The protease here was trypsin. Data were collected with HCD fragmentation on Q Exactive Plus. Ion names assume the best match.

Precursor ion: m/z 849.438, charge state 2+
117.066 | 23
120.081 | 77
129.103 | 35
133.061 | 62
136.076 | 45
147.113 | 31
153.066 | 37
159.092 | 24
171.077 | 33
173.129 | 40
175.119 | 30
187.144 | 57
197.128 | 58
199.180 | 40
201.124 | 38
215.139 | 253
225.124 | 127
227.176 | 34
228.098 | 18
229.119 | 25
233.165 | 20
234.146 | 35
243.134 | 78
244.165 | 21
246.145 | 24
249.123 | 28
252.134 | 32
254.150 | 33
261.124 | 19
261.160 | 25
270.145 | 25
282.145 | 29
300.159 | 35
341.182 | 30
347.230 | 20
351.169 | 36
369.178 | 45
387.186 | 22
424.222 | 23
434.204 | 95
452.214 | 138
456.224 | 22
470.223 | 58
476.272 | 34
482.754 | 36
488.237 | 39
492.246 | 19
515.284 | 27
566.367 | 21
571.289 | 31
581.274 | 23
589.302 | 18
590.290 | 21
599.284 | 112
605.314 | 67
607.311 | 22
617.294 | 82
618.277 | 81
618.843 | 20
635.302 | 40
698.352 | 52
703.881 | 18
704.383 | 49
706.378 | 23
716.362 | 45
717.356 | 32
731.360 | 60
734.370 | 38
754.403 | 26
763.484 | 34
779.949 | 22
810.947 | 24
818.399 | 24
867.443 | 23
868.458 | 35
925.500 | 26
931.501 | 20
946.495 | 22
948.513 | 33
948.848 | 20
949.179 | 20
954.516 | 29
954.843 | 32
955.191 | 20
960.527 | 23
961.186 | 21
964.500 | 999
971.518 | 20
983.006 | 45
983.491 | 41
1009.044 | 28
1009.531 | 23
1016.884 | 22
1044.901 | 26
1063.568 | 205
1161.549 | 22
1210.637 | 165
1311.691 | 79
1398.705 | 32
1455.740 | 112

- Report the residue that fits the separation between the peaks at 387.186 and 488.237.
  Taking the difference yields 101.051, in agreement with threonine (T), residue mass 101.048.

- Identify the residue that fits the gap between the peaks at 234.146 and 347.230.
  Between the peaks lies a gap of 113.084, matching leucine or isoleucine (L/I), for which the residue mass is 113.084.

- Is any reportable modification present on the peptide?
  Modifications to report: none.

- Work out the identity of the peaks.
  147.11: y1, 234.15: y2, 347.23: y3, 476.27: y4, 605.31: y5, 704.38: y6, 867.44: y7, 964.50: y8, 482.75: y8 2+, 1063.57: y9, 1210.64: y10, 1311.69: y11, 1398.71: y12, 1455.74: y13, 243.13: b2, 300.16: b3, 387.19: b4, 488.24: b5, 635.30: b6, 734.37: b7, 129.10: y1-H2O, 946.50: y8-H2O, 225.12: b2-H2O, 282.15: b3-H2O, 369.18: b4-H2O, 470.22: b5-H2O, 617.29: b6-H2O, 716.36: b7-H2O, 215.14: a2, 607.31: a6, 706.38: a7, 173.13: internal IS-CO, 197.13: internal VP, 201.12: internal IS, 229.12: internal VE, 249.12: internal TF, 261.12: internal PY, 618.28: internal PYVEE, 731.36: internal PYVEEI, 120.08: imm. F, 136.08: imm. Y

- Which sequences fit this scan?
  ELGSTFVPYVEEISK
ID confidence: 99%

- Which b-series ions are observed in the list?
  b2, b3, b4, b5, b6 and b7.

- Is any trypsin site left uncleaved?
  Missed cleavages: none.